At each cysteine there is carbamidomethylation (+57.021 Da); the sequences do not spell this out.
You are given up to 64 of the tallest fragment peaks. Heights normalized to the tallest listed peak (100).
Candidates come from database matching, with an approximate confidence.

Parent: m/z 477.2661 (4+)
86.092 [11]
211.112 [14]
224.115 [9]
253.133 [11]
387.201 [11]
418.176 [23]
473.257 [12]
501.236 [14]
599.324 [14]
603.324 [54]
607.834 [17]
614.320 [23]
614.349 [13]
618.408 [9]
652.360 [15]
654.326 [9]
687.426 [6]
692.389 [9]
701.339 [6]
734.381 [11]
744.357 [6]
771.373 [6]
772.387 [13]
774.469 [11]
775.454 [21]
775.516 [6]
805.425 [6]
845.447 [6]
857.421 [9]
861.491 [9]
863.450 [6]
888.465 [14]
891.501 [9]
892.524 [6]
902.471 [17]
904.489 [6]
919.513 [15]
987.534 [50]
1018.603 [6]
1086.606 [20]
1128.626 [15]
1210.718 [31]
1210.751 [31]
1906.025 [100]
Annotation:
y11-NH3²⁺: 599.324
y5: 603.324
y11²⁺: 607.834
b11²⁺: 652.360
b5: 692.389
y6-NH3: 701.339
y7-H2O: 771.373
y8: 888.465
b7-NH3: 902.471
b7: 919.513
y9: 987.534
b8: 1018.603
y10: 1086.606
Peptide candidates: {"KRPFYQVVVADSRNAR": "90%"}
PTMs: none | Chemical formula: C84H136N28O23 | Theoretical neutral mass: 1905.0333 Da | Error: +1.0 ppm | Cleavages seen: 5 of 15 | Source protein: Small ribosomal subunit protein bS16 (rpsP, P0A7T5) | Measured neutral mass: 1905.035 Da

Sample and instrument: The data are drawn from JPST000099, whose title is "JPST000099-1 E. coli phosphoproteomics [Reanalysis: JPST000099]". Organism(s): Escherichia coli. Experimental condition: extract: phosphopeptide enrichment. Enzyme used for proteolysis: trypsin. For these measurements the instrument was TripleTOF 5600.